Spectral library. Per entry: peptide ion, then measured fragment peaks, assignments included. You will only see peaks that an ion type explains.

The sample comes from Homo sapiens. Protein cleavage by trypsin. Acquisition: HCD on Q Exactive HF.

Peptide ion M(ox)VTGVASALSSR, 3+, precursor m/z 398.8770
(129.103 7) <int GV-CO>
(131.082 11) <int TG-CO>
(141.065 6) <int TG-H2O>
(157.097 16) <int GV>
(157.134 9) <int AL-CO>
(158.092 11) <y1-NH3+>
(159.076 12) <int TG>
(173.128 3) <int VT-CO>
(175.072 4) <int SS>
(175.119 24) <y1+>
(183.113 4) <b2-CH4SO+>
(185.129 4) <int AL>
(201.124 3) <int VT>
(219.116 21) <a2+>
(231.637 5) <y4++>
(240.135 3) <int VTG-H2O>
(245.124 10) <y2-NH3+>
(247.111 15) <b2+>
(258.145 7) <int VTG>
(262.151 13) <y2+>
(331.172 5) <y3-H2O+>
(332.156 10) <y3-NH3+>
(341.183 5) <b4-CH4SO+>
(348.158 9) <b3+>
(349.183 100) <y3+>
(387.170 8) <b4-H2O+>
(405.180 19) <b4+>
(440.250 8) <b5-CH4SO+>
(444.257 7) <y4-H2O+>
(445.245 3) <y4-NH3+>
(462.267 81) <y4+>
(476.257 16) <a5+>
(504.249 19) <b5+>
(511.287 6) <b6-CH4SO+>
(533.304 32) <y5+>
(575.287 5) <b6+>
(602.326 5) <y6-H2O+>
(620.336 25) <y6+>
(644.305 8) <b7-H2O+>
(673.361 4) <y7-H2O+>
(691.371 5) <y7+>
Reliability: 0.99

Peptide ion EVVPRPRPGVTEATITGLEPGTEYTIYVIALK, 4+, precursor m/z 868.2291
(129.102 3) <y1-H2O+>
(136.075 5) <Y immonium>
(143.117 3) <int GL-CO>
(147.112 5) <y1+>
(155.081 6) <int PG>
(171.112 2) <int GL>
(238.117 6) <int PGT-H2O>
(243.133 2) <int LE>
(256.128 6) <int PGT>
(260.195 5) <y2+>
(331.232 8) <y3+>
(385.169 9) <int EPGT>
(444.315 6) <y4+>
(543.384 4) <y5+>
(548.228 3) <int PGTEY>
(659.366 3) <b12++>
(694.883 3) <b13++>
(706.445 11) <y6+>
(725.399 12) <y13-H2O++>
(734.404 30) <y13++>
(745.405 16) <b14++>
(801.947 10) <b15++>
(819.529 7) <y7+>
(843.464 2) <b16-H2O++>
(852.473 7) <b16++>
(871.974 5) <b17-H2O++>
(880.981 47) <b17++>
(920.576 13) <y8+>
(937.524 28) <b18++>
(993.041 4) <b19-H2O++>
(1002.045 100) <b19++>
(1079.084 3) <b21++>
(1083.639 15) <y9+>
(1194.127 3) <b23++>
(1212.681 7) <y10+>
(1313.729 3) <y11+>
(1370.748 5) <y12+>
(1449.788 3) <y13-H2O+>
(1467.803 17) <y13+>
Reliability: 0.99